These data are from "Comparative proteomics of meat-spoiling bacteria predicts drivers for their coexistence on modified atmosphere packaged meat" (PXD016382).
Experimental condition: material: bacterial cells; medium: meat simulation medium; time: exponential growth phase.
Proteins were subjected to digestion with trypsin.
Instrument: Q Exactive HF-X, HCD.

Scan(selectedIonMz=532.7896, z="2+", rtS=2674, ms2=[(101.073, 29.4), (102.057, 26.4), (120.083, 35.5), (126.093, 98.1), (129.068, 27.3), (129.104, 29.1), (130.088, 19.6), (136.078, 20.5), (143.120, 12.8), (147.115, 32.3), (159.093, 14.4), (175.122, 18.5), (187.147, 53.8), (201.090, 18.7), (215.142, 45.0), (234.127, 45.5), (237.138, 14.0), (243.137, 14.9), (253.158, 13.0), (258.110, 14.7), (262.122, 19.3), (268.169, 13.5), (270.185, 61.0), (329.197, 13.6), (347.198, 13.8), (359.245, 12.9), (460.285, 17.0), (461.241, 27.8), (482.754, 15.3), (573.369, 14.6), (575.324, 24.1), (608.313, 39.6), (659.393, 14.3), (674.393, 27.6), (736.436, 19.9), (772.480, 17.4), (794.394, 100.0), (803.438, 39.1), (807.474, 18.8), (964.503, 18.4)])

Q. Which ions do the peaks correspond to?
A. 147.115: y1, 460.285: y4, 573.369: y5, 736.436: y6, 807.474: y7, 129.068: b2, 258.110: b3, 129.104: y1-H2O, 130.088: y1-NH3, 101.073: a2, 102.057: immonium E, 136.078: immonium Y

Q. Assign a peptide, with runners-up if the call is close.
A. GAEAYIELAK
Confidence: probable
Lower-ranked matches: n/a